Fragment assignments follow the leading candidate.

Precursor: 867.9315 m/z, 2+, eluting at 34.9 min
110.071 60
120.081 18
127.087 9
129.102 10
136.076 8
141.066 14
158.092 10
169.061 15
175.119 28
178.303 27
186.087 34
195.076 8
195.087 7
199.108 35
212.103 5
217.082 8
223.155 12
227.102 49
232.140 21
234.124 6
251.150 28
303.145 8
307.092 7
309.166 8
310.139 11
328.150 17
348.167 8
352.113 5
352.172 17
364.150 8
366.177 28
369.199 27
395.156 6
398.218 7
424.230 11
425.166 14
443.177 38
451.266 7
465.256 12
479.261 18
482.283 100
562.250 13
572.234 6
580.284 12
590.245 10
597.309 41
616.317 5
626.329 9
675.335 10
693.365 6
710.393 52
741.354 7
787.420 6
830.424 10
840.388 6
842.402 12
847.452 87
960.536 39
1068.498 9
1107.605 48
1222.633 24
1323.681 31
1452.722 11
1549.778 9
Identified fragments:
175.119: y1
232.140: y2
369.199: y3
482.283: y4
597.309: y5
710.393: y6
847.452: y7
424.230: y7 2+
960.536: y8
1107.605: y9
1222.633: y10
1323.681: y11
1452.722: y12
1549.778: y13
186.087: b2
352.172: y3-NH3
465.256: y4-NH3
580.284: y5-NH3
693.365: y6-NH3
830.424: y7-NH3
169.061: b2-NH3
395.156: b4-NH3
158.092: a2
195.087: internal-HG
199.108: internal-PE-CO
212.103: internal-NP
217.082: internal-TD
223.155: internal-LH-CO
227.102: internal-PE
251.150: internal-LH
310.139: internal-PET-H2O
328.150: internal-PET
364.150: internal-TDF
366.177: internal-HLD
398.218: internal-FLH
443.177: internal-PETD
479.261: internal-LHLD
590.245: internal-PETDF
110.071: immonium H
120.081: immonium F
ID: ANPETDFLHLDIHGR
Probability correct: 99%
Mods: none; Chemical formula: C76H115N23O24; Calculated mass: 1733.8485 Da; Bond coverage: 13 of 14; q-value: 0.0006; Neutral mass: 1733.848 Da

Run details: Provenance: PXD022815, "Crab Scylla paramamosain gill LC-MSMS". Organism: Scylla paramamosain. Protease used: trypsin. Note that the data were acquired on Orbitrap Fusion Lumos with HCD fragmentation.